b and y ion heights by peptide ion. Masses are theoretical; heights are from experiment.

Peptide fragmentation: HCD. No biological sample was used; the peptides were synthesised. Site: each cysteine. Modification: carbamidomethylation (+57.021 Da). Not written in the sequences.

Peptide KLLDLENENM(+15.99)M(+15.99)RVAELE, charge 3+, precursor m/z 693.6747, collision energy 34
966.482 3 b16++
955.509 4 b8
909.940 17 b15++
863.429 3 y7
845.419 10 b14++
826.467 4 b7
809.900 4 b13++
760.366 5 b12++
716.394 4 y6
712.424 8 b6
682.315 4 b11++
608.798 2 b10++
583.381 9 b5
470.297 13 b4
390.187 1 y3
355.270 13 b3
261.145 48 y2
242.186 7 b2
148.060 100 y1

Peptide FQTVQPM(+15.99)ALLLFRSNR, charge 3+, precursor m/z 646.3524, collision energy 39
1089.653 7 y9
792.448 9 y6
781.432 13 b13++
780.938 9 y13++
731.403 25 y12++
679.363 9 y5
667.374 43 y11++
545.330 34 y9++
532.295 9 y4
377.182 26 b3
376.194 15 y3
276.134 89 b2
175.119 100 y1

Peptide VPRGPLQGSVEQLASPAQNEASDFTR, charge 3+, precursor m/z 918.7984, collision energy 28
1519.823 19 b15
1506.718 6 y14
1432.791 17 b14
1393.634 31 y13
1361.754 7 b13
1322.597 52 y12
1248.670 13 b12
1235.565 100 y11
1138.512 14 y10
1120.611 15 b11
1067.475 15 y9
991.568 12 b10
939.417 26 y8
908.489 2 b18++
892.500 10 b9
844.460 2 b17++
825.374 14 y7
805.468 2 b8
760.415 14 b15++
748.446 11 b7
716.899 20 b14++
697.321 11 y13++
696.331 22 y6
681.380 30 b13++
661.802 37 y12++
624.838 52 b12++
620.388 7 b6
618.286 80 y11++
560.809 15 b11++
538.262 7 y4
534.241 4 y9++
496.288 5 b10++
446.754 6 b9++
423.235 16 y3
403.238 1 b8++
353.230 5 b3
276.167 5 y2
254.156 3 b5++
197.128 2 b2
175.119 6 y1

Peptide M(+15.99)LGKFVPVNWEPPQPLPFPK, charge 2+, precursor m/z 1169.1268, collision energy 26
1892.010 7 y16
1849.967 6 b16
1744.942 10 y15
1645.874 90 y14
1639.830 5 b14
1449.753 11 y12
1335.710 9 y11
1317.666 25 b11
1188.623 8 b10
1149.630 11 y10
1047.548 3 b18++
1039.067 6 y18++
1020.588 75 y9
923.535 5 y8
888.501 7 b8
698.424 15 y6
692.380 100 b6
593.312 20 b5
488.287 32 y4
446.243 13 b4
318.148 6 b3
261.127 11 b2
244.166 14 y2

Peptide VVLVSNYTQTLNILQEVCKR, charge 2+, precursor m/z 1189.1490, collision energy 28
1445.800 25 b13
1373.757 29 y11
1159.625 37 y9
1090.081 66 y18++
1033.539 43 y17++
984.004 71 y16++
932.498 100 y7
819.414 40 y6
562.313 23 y4
463.245 74 y3
411.297 29 b4
312.228 81 b3
199.144 30 b2
175.119 22 y1

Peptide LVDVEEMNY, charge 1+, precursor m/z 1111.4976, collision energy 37
685.340 1 b6
556.298 3 b5
427.255 6 b4
328.187 100 b3
296.124 8 y2
213.160 34 b2
182.081 3 y1